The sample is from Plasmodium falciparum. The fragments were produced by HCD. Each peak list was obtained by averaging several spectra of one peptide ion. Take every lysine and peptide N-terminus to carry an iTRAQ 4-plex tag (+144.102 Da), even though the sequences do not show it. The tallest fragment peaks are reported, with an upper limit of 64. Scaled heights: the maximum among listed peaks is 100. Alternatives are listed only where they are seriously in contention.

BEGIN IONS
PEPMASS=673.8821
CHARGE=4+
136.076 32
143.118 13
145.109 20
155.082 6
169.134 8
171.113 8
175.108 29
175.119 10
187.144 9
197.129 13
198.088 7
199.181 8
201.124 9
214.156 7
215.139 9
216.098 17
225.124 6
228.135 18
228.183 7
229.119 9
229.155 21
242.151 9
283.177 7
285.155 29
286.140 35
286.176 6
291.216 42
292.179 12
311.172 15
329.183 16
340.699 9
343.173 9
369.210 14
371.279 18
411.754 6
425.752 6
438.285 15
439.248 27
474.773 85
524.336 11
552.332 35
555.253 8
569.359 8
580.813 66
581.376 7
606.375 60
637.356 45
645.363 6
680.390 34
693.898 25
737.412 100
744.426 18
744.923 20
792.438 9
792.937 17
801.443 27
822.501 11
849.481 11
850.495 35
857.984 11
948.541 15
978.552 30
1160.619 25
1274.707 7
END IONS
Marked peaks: 291.22 is y1 +K, 438.29 is y2 +F, 606.38 is y4 +PA, 948.54 is y7 +ARD, 474.77 is y7++, 1160.62 is y9 +PD, 580.81 is y9++, 637.36 is y10++ +L, 693.90 is y11++ +I, 744.43 is y12++ +T, 801.44 is y13++ +N, 857.98 is y14++ +L, 292.18 is b1 +F, 439.25 is b2 +F, 552.33 is b3 +L, 680.39 is b4 +Q, 737.41 is b5 +G, 850.50 is b6 +I, 978.55 is b7 +Q, 792.44 is y13-H2O++, 792.94 is y13-NH3++, 849.48 is y14-NH3++, 524.34 is a3, 822.50 is a6, 143.12 is int GI-CO, 171.11 is int GI, 187.14 is int TI-CO, 197.13 is int TI-H2O, 198.09 is int NT-H2O, 214.16 is int LQ-CO, 215.14 is int TI, 216.10 is int NT, 228.14 is int LN, 242.15 is int LQ, 311.17 is int LNT-H2O, 329.18 is int LNT, 343.17 is int DAR, 555.25 is int PDARD, 145.11 is whole tag, 744.92 is y12++ iso1
Candidates: {"FFLQGIQLNTILPDARDPAFK": "almost certain, 99%"}
Formula: C121[13C]6H198N30[15N]2O32; Theoretical neutral mass: 2691.4992 Da; Share of listed intensity explained: 76%; Order not shown by the fragments: P13-D14, A15-D17, P18-A19